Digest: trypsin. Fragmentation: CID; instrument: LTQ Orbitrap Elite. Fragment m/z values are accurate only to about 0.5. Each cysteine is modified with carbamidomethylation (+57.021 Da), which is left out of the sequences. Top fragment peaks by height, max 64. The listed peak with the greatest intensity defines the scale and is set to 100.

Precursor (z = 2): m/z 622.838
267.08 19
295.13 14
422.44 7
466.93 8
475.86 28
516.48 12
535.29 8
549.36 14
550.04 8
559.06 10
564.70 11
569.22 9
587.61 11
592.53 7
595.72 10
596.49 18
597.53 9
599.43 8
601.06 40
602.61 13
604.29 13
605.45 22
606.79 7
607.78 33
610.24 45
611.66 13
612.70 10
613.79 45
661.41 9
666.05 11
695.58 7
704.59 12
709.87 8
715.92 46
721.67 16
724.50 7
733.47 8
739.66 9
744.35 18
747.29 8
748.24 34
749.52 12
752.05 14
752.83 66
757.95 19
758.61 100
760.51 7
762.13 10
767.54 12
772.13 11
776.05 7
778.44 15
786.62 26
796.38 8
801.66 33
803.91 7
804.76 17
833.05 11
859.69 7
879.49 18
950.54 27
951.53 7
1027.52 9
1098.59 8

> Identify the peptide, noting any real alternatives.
{"FFATFDKAVAK": "99%"}

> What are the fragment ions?
y5 (516.48); y7 (778.44); y8 (879.49); y9 (950.54); y9^2 (475.86); y10^2 (549.36); b2 (295.13); b9 (1027.52); b10 (1098.59); y7-H2O (760.51); a2 (267.08); prec-H2O^2 (613.79); y9 isotope (951.53)

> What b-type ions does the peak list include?
b2, b9 and b10.

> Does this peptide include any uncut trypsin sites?
1, namely after K7.